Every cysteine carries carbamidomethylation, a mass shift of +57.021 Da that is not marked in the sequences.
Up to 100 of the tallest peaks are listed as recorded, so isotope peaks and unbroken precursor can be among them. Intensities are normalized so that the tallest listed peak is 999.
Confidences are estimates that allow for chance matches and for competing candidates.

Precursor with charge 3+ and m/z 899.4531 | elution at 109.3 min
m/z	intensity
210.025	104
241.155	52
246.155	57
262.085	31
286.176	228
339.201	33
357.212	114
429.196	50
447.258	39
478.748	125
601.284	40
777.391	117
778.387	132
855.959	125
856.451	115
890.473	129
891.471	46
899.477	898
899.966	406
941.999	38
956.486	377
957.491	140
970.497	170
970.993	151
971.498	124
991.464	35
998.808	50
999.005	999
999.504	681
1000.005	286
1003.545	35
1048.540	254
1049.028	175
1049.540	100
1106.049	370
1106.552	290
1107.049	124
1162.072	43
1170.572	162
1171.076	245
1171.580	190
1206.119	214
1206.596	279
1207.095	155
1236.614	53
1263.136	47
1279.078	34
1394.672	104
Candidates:
#1 TALAEDVGGGDLTAQLIDPQREAEAR (prob. 90%)
Share of listed intensity explained: 61%
Bonds covered: 9 of 25
Residues whose order the peaks leave open: T1-L3, G9-D11, L12-D18, P19-E24, A25-R26
Annotation: 246.155 y2+, 286.176 b3+, 339.201 b4-H2O+, 357.212 b4+, 429.196 internal LAED, 478.748 y8++, 601.284 b6+, 855.959 y15++, 956.486 y8+, 957.491 y8+ isotope, 970.497 y18++, 970.993 y18++ isotope, 971.498 y18++ 2nd isotope, 999.005 y19++, 999.504 y19++ isotope, 1000.005 y19++ 2nd isotope, 1048.540 y20++, 1106.049 y21++, 1106.552 y21++ isotope, 1107.049 y21++ 2nd isotope, 1162.072 y22-NH3++, 1170.572 y22++, 1171.076 y22++ isotope, 1171.580 y22++ 2nd isotope

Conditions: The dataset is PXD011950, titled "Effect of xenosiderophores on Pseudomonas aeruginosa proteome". Taxon: Pseudomonas aeruginosa PAO1. Experimental condition: strain: PAO1; material: cell lysate; medium: iron-starvation medium. Peptides were generated by digestion with trypsin. The mass spectrometer used for acquisition was Q Exactive.